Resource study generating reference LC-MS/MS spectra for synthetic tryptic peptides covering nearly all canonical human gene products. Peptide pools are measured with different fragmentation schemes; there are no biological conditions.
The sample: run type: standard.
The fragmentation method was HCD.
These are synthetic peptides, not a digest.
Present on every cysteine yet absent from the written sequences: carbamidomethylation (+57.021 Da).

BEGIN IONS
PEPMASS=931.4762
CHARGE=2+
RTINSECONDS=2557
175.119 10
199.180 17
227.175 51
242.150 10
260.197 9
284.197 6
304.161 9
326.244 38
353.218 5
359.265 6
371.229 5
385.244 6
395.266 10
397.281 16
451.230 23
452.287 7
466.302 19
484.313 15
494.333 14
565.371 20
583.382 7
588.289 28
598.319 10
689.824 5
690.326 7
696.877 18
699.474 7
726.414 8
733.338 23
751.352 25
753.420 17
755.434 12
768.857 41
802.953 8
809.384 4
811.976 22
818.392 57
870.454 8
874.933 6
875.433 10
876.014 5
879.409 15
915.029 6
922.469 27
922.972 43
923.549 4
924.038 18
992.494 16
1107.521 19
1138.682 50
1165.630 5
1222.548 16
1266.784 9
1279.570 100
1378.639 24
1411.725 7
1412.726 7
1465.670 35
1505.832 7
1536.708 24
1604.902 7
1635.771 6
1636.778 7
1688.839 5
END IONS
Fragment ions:
175.119 → y1+ +R
304.161 → y2+ +E
451.230 → y3+ +F
588.289 → y4+ +H
751.352 → y5+ +Y
879.409 → y6+ +Q
992.494 → y7+ +L
1107.521 → y8+ +D
1222.548 → y9+ +D
1279.570 → y10+ +G
1378.639 → y11+ +V
689.824 → y11++
1465.670 → y12+ +S
733.338 → y12++
1536.708 → y13+ +A
768.857 → y13++
1635.771 → y14+ +V
818.392 → y14++
874.933 → y15++ +L
227.175 → b2+ +LL
326.244 → b3+ +V
397.281 → b4+ +A
484.313 → b5+ +S
583.382 → b6+ +V
755.434 → b8+ +GD
870.454 → b9+ +D
1411.725 → b13+
809.384 → y14-H2O++
466.302 → b5-H2O+
565.371 → b6-H2O+
199.180 → a2+
922.469 → precursor-H2O++
242.150 → int LQ
284.197 → int LVA
371.229 → int LVAS
690.326 → y11++ M+1
875.433 → y15++ M+1
922.972 → precursor-H2O++ M+1
1412.726 → b13+ M+1
1636.778 → y14+ M+1
Likeliest peptide: LLVASVGDDLQYHFER (firm)
Monoisotopic mass: 1860.9370 Da | Precursor mass error: +0.4 ppm | Bond coverage: 15 of 15 | Measured neutral mass: 1860.938 Da | Order not fixed by the main ion series: none